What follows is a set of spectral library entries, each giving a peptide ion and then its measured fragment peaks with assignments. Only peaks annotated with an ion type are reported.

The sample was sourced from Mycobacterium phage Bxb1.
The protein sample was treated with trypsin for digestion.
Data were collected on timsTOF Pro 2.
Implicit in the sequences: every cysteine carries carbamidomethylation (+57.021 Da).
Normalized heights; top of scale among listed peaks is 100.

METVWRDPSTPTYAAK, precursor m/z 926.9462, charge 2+
#1 344.127 31 b3-H2O+
#2 633.319 69 y6-NH3+
#3 650.348 100 y6+
#4 701.330 25 b12++
#5 751.385 45 y7+
#6 774.351 49 b13-NH3++
#7 782.871 26 b13++
#8 796.897 34 y14++
#9 803.379 36 b6+
#10 853.907 25 b15++
#11 917.952 32 precursor-H2O++
#12 918.426 87 b7+
#13 935.481 49 y9+
#14 1203.562 25 b10+
Match probability: 0.99

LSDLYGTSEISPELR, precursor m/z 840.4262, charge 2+
#1 429.231 55 b4+
#2 479.209 32 SDLY internal
#3 514.294 100 y4+
#4 564.301 33 a5+
#5 592.290 48 b5+
#6 601.319 50 y5+
#7 649.312 18 b6+
#8 714.406 66 y6+
#9 731.360 18 y13-H2O++
#10 750.364 23 b7+
#11 831.924 60 precursor-NH3++
#12 843.446 33 y7+
#13 930.484 34 y8+
#14 966.438 18 b9+
#15 1088.552 34 y10+
Match probability: 0.99

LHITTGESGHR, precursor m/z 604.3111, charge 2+
#1 223.154 7 a2+
#2 251.148 22 b2+
#3 364.233 27 b3+
#4 447.269 5 b4-H2O+
#5 456.224 7 y4+
#6 465.280 11 b4+
#7 538.763 3 y10-H2O++
#8 547.770 65 y10++
#9 548.320 6 b5-H2O+
#10 595.306 25 precursor-H2O++
#11 623.348 3 b6+
#12 642.294 20 y6+
#13 743.339 32 y7+
#14 752.392 2 b7+
#15 826.382 4 y8-H2O+
#16 844.387 99 y8+
#17 896.436 2 b9+
#18 939.468 2 y9-H2O+
#19 957.471 100 y9+
Match probability: 0.99